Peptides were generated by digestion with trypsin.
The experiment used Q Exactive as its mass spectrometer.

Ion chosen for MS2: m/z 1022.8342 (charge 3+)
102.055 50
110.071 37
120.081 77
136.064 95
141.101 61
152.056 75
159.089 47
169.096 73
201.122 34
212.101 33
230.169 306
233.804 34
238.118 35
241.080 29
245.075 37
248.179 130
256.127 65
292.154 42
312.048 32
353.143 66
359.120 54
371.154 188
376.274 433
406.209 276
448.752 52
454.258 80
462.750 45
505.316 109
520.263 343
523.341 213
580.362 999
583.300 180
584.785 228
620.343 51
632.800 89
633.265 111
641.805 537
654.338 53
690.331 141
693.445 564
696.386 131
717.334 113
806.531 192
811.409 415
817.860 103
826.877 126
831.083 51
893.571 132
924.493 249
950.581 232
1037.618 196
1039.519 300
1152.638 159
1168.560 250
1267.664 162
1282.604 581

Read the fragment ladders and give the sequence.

A neutral mass of 3065.481 Da follows from the precursor at m/z 1022.8342 with charge 3+.

With water plus a proton (19.018) as the starting point, the y ladder from the C-terminus reads:
y1 376.274: +357.256 = K(+229.16)
y2 523.341: +147.067 = F
y3 580.362: +57.021 = G
y4 693.445: +113.083 = L/I
y5 806.531: +113.086 = L/I
y7 950.581: +144.050 = a mass that would fit G + S
y8 1037.618: +87.037 = S
y9 1152.638: +115.020 = D
y10 1267.664: +115.026 = D
Interval from the last y ion to the full peptide (MH+): 1798.82 = an unassigned stretch

Beginning at a proton (1.007), read the b ions from the N-terminus:
b2 454.258: +453.251 = a mass that would fit H + S, after taking off the terminal +229.16
b3 583.300: +129.042 = E
b4 696.386: +113.086 = L/I
b5 811.409: +115.023 = D
b6 924.493: +113.084 = L/I
b7 1039.519: +115.026 = D
b8 1168.560: +129.041 = E
b9 1282.604: +114.044 = N

From b 1282.604, y 1267.664 and the neutral mass: 517.23 = an unassigned stretch

Partial sequence: {453.251}ELDLDEN{517.23}DDS{144.050}LLGFK(tmt). L = Leu or Ile.

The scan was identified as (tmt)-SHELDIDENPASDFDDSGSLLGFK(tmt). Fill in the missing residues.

453.251 = (tmt)-SH (calculated 453.254)
517.23 = PASDF (calculated 517.217)
144.050 = GS (calculated 144.053)
Total: 3065.487 Da calculated, 3065.481 Da from the precursor.

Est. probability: 0.99
Explained peaks: 102.06 [immonium E]; 110.07 [immonium H]; 120.08 [immonium F]; 141.10 [internal PA-CO]; 169.10 [internal PA]; 201.12 [internal SL]; 212.10 [internal NP]; 230.17 [tag ion]; 238.12 [internal PAS-H2O]; 245.08 [internal DE]; 256.13 [internal PAS]; 292.15 [b3++]; 359.12 [internal DEN]; 371.15 [internal PASD]; 376.27 [y1+]; 406.21 [b5++]; 454.26 [b2+]; 462.75 [b6++]; 520.26 [b7++]; 523.34 [y2+]; 580.36 [y3+]; 583.30 [b3+]; 584.79 [b8++]; 632.80 [b9-H2O++]; 641.81 [b9++]; 690.33 [b10++]; 693.45 [y4+]; 696.39 [b4+]; 717.33 [b11-NH3++]; 806.53 [y5+]; 811.41 [b5+]; 826.88 [b13++]; 924.49 [b6+]; 950.58 [y7+]; 1037.62 [y8+]; 1039.52 [b7+]; 1152.64 [y9+]; 1168.56 [b8+]; 1267.66 [y10+]; 1282.60 [b9+]